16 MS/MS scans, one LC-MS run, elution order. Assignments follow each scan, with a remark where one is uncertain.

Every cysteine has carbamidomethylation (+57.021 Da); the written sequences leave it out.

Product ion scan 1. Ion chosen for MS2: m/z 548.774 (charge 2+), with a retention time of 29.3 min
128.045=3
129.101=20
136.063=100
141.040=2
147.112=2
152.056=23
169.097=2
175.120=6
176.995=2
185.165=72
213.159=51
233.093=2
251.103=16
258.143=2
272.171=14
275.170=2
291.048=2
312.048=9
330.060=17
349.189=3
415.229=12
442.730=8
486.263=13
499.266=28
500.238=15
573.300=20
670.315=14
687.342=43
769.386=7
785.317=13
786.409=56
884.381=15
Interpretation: VLVNSAS(ph)AQK
How sure: secure
Chemical formula: C43H78N13O18P
Fragment matches:
y_1-H2O: 129.101
y_1: 147.112
a_2: 185.165
b_2: 213.159
y_2-NH3: 258.143
y_2: 275.170
y_4-H3PO4: 415.229
y_5-H3PO4: 486.263
y_6-H3PO4: 573.300
y_7-H3PO4: 687.342
y_7: 785.317
y_8-H3PO4: 786.409
y_8: 884.381

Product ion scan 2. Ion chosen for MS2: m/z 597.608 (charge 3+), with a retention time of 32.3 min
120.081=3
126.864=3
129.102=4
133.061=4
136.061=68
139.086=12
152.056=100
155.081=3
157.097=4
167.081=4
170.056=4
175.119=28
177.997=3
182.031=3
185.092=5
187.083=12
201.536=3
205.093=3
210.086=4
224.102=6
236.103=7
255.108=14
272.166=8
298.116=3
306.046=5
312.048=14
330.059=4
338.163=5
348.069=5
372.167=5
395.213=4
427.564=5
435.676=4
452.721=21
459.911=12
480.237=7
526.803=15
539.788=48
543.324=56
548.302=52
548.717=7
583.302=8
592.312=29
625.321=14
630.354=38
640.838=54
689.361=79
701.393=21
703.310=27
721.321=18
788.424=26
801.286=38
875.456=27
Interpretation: RYSSSGT(ph)PSSASPALSR
How sure: outside chance
Runners-up: RYSSS(ph)GTPSSASPALSR - outside chance; RYSS(ph)SGTPSSASPALSR - outside chance; RYS(ph)SSGTPSSASPALSR - outside chance
Localization is not certain.
Fragment matches (top candidate):
y_1: 175.119
y_5++: 272.166
y_5: 543.324
y_6: 630.354
y_7: 701.393
b_7-H3PO4: 721.321
y_8: 788.424
b_7-H2O: 801.286
y_9: 875.456

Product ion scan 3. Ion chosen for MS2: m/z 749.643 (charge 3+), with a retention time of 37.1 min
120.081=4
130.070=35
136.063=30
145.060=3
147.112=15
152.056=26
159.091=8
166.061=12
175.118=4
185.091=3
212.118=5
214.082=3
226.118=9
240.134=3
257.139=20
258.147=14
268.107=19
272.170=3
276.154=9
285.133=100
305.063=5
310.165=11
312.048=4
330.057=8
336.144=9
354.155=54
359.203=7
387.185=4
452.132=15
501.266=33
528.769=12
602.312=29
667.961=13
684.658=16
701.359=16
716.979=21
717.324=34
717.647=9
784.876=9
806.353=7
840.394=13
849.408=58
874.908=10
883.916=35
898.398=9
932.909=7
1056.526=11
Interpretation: FHS(ph)PSTTWS(ph)PNKDTPQEK
How sure: favoured
Runners-up: FHS(ph)PSTT(ph)WSPNKDTPQEK - outside chance
Localization is not certain.
Fragment matches (top candidate):
Imm-F: 120.081
y_1: 147.112
Imm-W: 159.091
int. PS: 185.091
int. PQ: 226.118
a_2: 257.139
y_2-H2O: 258.147
y_2: 276.154
b_2: 285.133
int. HS(ph): 305.063
b_3-H3PO4: 354.155
y_3-NH3: 387.185
b_3: 452.132
y_4: 501.266
y_9++: 528.769
y_5: 602.312
p-H3PO4+++: 716.979
y_13++: 806.353
y_15-H3PO4++: 849.408
y_15++: 898.398
y_16-H3PO4++: 932.909
y_9: 1056.526

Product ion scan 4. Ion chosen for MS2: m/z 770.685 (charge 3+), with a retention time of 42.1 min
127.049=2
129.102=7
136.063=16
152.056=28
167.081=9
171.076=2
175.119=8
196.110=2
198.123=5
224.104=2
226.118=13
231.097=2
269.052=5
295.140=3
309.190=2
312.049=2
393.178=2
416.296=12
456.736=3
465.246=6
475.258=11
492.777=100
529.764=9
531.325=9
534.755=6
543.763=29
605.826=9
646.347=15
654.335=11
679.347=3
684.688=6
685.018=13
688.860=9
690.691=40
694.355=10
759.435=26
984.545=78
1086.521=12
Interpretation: TS(ph)PLKDNPS(ph)PEPQLDDIKR
How sure: probable
Runners-up: T(ph)SPLKDNPS(ph)PEPQLDDIKR - outside chance
Localization is not certain.
Chemical formula: C92H154N26O39P2
Fragment matches (top candidate):
b_2-H3PO4: 171.076
y_1: 175.119
int. PQ-CO: 198.123
int. PQ: 226.118
b_2: 269.052
b_5-H2O++: 295.140
y_3: 416.296
y_8++: 492.777
y_4: 531.325
y_10++: 605.826
y_5: 646.347
y_12-H3PO4++: 688.860
y_6: 759.435
y_8: 984.545

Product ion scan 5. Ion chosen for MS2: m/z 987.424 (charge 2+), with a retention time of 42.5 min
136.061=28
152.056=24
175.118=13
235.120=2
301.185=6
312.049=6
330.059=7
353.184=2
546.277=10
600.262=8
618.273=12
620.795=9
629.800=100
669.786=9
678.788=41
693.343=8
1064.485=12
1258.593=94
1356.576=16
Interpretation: LGGSTSDPPSS(ph)QSFSFHR
How sure: outside chance
Runners-up: LGGSTSDPPS(ph)SQSFSFHR - outside chance; LGGSTSDPPSSQS(ph)FSFHR - outside chance
Localization is not certain.
Fragment matches (top candidate):
y_1: 175.118
y_4: 546.277
b_7-H2O: 600.262
b_7: 618.273
y_11-H3PO4++: 629.800
y_11-H2O++: 669.786
y_11++: 678.788
y_5: 693.343
y_9-H3PO4: 1064.485
y_11-H3PO4: 1258.593
y_11: 1356.576

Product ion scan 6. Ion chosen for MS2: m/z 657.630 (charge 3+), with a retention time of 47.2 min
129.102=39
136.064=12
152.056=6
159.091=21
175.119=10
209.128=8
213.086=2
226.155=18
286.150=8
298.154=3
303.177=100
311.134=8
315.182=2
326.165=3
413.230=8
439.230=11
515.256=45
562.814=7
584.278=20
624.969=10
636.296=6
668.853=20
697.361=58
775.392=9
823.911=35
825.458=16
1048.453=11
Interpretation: KPSGS(ph)PDLWKLS(ph)PDQR
How sure: favoured
Runners-up: KPS(ph)GSPDLWKLS(ph)PDQR - outside chance
Localization is not certain.
Fragment matches (top candidate):
Imm-W: 159.091
y_1: 175.119
b_2-NH3: 209.128
int. PD: 213.086
b_2: 226.155
y_2-NH3: 286.150
y_2: 303.177
int. WK: 315.182
y_7-H3PO4++: 413.230
b_5-H3PO4: 439.230
y_4: 515.256
y_9-H3PO4++: 562.814
y_5-H3PO4: 584.278
p-H3PO4+++: 624.969
y_11-H3PO4++: 668.853
y_6-H3PO4: 697.361
y_7-H3PO4: 825.458
b_9: 1048.453

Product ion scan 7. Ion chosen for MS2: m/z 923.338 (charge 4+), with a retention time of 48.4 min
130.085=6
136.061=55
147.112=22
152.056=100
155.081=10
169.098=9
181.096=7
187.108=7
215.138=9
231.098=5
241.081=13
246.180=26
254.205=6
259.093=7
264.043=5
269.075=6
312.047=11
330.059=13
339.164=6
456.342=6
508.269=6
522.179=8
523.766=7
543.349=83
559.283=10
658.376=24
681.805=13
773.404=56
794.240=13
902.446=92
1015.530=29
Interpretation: VDEEDS(ph)DEESHHDEMS(ph)EQEEELEDDPTVVK
How sure: outside chance
Runners-up: VDEEDSDEES(ph)HHDEMS(ph)EQEEELEDDPTVVK - outside chance; VDEEDS(ph)DEES(ph)HHDEMSEQEEELEDDPTVVK - outside chance
Localization is not certain.
Fragment matches (top candidate):
y_1-NH3: 130.085
y_1: 147.112
a_2: 187.108
y_4-NH3++: 215.138
int. EE-CO: 231.098
int. EE-H2O: 241.081
y_2: 246.180
int. EE: 259.093
y_9++: 508.269
y_5: 543.349
y_6: 658.376
y_7: 773.404
y_8: 902.446
y_9: 1015.530

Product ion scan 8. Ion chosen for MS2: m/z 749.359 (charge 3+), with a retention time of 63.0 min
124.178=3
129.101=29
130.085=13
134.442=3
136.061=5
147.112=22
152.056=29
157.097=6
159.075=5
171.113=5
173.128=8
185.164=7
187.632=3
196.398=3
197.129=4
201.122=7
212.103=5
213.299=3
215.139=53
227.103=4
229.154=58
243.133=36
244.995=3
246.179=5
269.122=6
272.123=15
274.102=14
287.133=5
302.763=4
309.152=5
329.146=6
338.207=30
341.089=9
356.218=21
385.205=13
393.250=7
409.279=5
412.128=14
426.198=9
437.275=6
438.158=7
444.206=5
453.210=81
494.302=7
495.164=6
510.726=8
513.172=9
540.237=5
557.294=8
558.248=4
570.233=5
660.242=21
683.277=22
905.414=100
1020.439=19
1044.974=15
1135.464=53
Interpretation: EILVGDVGQTVDDPY(ph)ATFVK
How sure: probable
Chemical formula: C98H153N22O36P
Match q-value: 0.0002
Fragment matches:
y_1-H2O: 129.101
y_1-NH3: 130.085
y_1: 147.112
int. VG: 157.097
int. TV-CO: 173.128
y_3++: 197.129
int. TV: 201.122
a_2: 215.139
y_2-NH3: 229.154
b_2: 243.133
y_2: 246.179
int. GQT-H2O: 269.122
int. VGD: 272.123
int. GQT: 287.133
int. GDVG: 329.146
b_3-H2O: 338.207
int. PY(ph): 341.089
b_3: 356.218
int. LVGD: 385.205
y_3: 393.250
int. PY(ph)A: 412.128
b_4-H2O: 437.275
y_7-H2O++: 444.206
y_7++: 453.210
y_4: 494.302
y_8++: 510.726
int. PY(ph)AT: 513.172
int. PY(ph)ATF: 660.242
y_7: 905.414
y_8: 1020.439
y_9: 1135.464

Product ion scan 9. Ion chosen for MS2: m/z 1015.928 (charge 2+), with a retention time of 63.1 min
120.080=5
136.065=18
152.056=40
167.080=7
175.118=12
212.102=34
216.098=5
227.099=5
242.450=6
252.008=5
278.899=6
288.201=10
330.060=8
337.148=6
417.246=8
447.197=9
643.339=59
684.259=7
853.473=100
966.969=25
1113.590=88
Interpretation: PNPS(ph)STSS(ph)PYPLPEEIR
How sure: outside chance
Runners-up: PNPSS(ph)TSS(ph)PYPLPEEIR - outside chance; PNPSSTS(ph)S(ph)PYPLPEEIR - outside chance; PNPSST(ph)SS(ph)PYPLPEEIR - outside chance
Localization is not certain.
Fragment matches (top candidate):
y_1: 175.118
b_2: 212.102
y_2: 288.201
y_3: 417.246
y_5: 643.339
y_7: 853.473
y_9: 1113.590

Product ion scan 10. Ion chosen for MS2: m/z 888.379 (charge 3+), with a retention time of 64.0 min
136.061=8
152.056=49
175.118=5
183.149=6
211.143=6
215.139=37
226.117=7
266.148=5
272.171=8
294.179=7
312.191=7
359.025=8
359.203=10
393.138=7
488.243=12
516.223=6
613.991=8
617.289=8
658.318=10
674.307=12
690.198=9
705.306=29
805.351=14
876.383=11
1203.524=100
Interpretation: EES(ph)TYLPLTSMQPTEAMGEEPSR
How sure: uncertain
Runners-up: EEST(ph)YLPLTSMQPTEAMGEEPSR - outside chance
Localization is not certain.
Fragment matches (top candidate):
y_1: 175.118
int. LP-CO: 183.149
int. LP: 211.143
int. LT: 215.139
int. QP: 226.117
int. PLT-H2O: 294.179
int. PLT: 312.191
y_3: 359.203
y_4: 488.243
y_5: 617.289
int. PLTSMQ: 658.318
y_6: 674.307
b_5: 690.198
b_6-H3PO4: 705.306
y_7: 805.351
y_8: 876.383
y_11: 1203.524

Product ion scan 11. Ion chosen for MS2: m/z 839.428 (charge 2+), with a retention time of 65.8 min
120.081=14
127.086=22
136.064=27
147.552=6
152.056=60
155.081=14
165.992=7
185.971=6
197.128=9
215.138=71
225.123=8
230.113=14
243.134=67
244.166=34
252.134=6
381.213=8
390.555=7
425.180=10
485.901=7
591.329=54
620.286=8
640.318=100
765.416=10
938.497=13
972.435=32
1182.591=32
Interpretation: ELVGPPLAETVFT(ph)PK
How sure: probable
Chemical formula: C75H121N16O25P
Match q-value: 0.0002
Fragment matches:
Imm-F: 120.081
int. GP-CO: 127.086
int. GP: 155.081
a_2: 215.138
b_2-H2O: 225.123
b_2: 243.134
y_2: 244.166
int. GPP: 252.134
b_4-H2O: 381.213
y_3: 425.180
y_11-H3PO4++: 591.329
y_11++: 640.318
y_8: 972.435
y_10: 1182.591

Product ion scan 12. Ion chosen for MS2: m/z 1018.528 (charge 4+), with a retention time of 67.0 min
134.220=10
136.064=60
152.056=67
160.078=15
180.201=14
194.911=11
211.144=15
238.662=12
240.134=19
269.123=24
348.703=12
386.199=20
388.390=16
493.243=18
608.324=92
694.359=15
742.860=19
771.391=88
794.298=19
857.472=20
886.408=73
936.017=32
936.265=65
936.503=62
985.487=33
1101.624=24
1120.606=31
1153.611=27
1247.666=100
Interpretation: MT(ph)PGNLGIVFGPTLLRPRPTEATVSLSSLVDYPHQAR
How sure: outside chance
Runners-up: MTPGNLGIVFGPTLLRPRPTEATVSLS(ph)SLVDYPHQAR - outside chance; MTPGNLGIVFGPTLLRPRPTEATVS(ph)LSSLVDYPHQAR - outside chance; MTPGNLGIVFGPTLLRPRPTEATVSLSS(ph)LVDYPHQAR - outside chance
Localization is not certain.
Fragment matches (top candidate):
int. PGN: 269.123
y_6++: 386.199
y_8++: 493.243
y_5: 608.324
y_6: 771.391
y_7: 886.408
y_25+++: 936.503
y_8: 985.487
y_21-H2O++: 1153.611

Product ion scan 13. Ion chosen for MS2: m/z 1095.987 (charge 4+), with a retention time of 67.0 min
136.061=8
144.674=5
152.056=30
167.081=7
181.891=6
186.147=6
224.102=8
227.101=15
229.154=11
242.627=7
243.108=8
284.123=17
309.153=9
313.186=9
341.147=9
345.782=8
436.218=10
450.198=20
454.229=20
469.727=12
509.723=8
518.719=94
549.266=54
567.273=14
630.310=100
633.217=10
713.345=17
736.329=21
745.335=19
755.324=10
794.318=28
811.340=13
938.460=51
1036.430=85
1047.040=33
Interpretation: FATSLPHFPGCAGPTEDELSLPEGPSVPSS(ph)SLPQT(ph)PEQEK
How sure: outside chance
Runners-up: FATSLPHFPGCAGPTEDELSLPEGPSVPS(ph)SSLPQT(ph)PEQEK - outside chance; FATSLPHFPGCAGPTEDELSLPEGPSVPSSS(ph)LPQT(ph)PEQEK - outside chance
Localization is not certain.
Fragment matches (top candidate):
int. PE: 227.101
int. PEG: 284.123
y_8-H3PO4++: 469.727
y_8-H2O++: 509.723
y_8++: 518.719
y_5: 630.310
y_6-H3PO4: 713.345
y_13-H3PO4++: 745.335
y_13++: 794.318
y_8-H3PO4: 938.460
y_8: 1036.430

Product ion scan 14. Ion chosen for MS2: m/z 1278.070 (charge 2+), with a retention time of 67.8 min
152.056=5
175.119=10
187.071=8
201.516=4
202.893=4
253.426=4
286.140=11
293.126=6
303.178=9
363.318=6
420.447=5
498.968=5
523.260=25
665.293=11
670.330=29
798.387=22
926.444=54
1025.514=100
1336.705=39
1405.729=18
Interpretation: DAVFDGSSCIS(ph)PTIVQQFGYQR
How sure: probable
Chemical formula: C108H164N29O39PS
Fragment matches:
y_1: 175.119
b_2: 187.071
b_3: 286.140
y_2: 303.178
y_4: 523.260
y_5: 670.330
y_6: 798.387
y_7: 926.444
y_8: 1025.514
y_11: 1336.705
y_12-H3PO4: 1405.729

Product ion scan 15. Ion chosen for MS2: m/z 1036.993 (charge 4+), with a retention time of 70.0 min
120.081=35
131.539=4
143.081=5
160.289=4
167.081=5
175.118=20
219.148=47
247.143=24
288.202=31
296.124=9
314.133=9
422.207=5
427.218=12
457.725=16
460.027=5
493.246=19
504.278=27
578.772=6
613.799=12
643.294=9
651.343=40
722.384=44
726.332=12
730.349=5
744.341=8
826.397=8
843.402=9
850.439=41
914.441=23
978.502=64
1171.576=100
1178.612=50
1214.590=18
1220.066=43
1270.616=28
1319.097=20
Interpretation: VFPSEITDTVAASTAQSPGMNLSHSAS(ph)SLSLQQAFSELR
How sure: outside chance
Runners-up: VFPSEITDTVAASTAQSPGMNLSHS(ph)ASSLSLQQAFSELR - outside chance; VFPSEITDTVAASTAQSPGMNLS(ph)HSASSLSLQQAFSELR - outside chance; VFPSEITDTVAASTAQSPGMNLSHSASS(ph)LSLQQAFSELR - outside chance
Localization is not certain.
Fragment matches (top candidate):
Imm-F: 120.081
int. AA: 143.081
y_1: 175.118
a_2: 219.148
b_2: 247.143
y_2: 288.202
int. PSE-H2O: 296.124
int. PSE: 314.133
int. PSEI: 427.218
y_4: 504.278
y_17+++: 643.294
y_5: 651.343
y_6: 722.384
y_15-H2O++: 843.402
y_7: 850.439
y_8: 978.502
y_22-H3PO4++: 1171.576
y_10: 1178.612
y_24-H2O++: 1319.097

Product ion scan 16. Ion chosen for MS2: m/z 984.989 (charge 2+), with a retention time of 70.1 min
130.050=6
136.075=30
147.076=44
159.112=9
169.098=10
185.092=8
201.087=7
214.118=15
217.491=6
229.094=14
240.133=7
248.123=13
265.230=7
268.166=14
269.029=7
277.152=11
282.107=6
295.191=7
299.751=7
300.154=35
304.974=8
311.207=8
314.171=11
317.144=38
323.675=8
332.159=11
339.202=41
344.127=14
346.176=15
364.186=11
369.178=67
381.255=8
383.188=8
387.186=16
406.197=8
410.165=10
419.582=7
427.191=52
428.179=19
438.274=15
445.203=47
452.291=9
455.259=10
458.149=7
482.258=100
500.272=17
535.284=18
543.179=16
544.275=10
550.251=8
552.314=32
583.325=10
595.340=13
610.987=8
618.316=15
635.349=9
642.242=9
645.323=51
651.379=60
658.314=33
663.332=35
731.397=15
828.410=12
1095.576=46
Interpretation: IYSVEALPVAAVNVQS(ph)TQ
How sure: secure
Chemical formula: C84H138N21O31P
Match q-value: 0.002
Fragment matches:
y_1-NH3: 130.050
Imm-Y: 136.075
y_1: 147.076
y_2: 248.123
int. PVA: 268.166
b_2: 277.152
int. VEA: 300.154
int. EAL: 314.171
y_3-H3PO4: 317.144
int. PVAA: 339.202
b_3-H2O: 346.176
b_3: 364.186
int. SVEA: 387.186
y_4-H3PO4: 445.203
y_4: 543.179
y_5-H3PO4: 544.275
int. PVAAVN: 552.314
y_5: 642.242
b_6-H2O: 645.323
y_6-H3PO4: 658.314
b_6: 663.332
y_8-H3PO4: 828.410
y_11-H3PO4: 1095.576

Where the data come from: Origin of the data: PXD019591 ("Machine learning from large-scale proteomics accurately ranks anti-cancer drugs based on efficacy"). Sample: Homo sapiens. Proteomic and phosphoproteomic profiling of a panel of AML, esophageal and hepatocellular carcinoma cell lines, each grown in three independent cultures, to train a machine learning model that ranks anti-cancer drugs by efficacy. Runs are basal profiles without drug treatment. Digestion enzyme: trypsin. MS/MS acquired on Q Exactive Plus.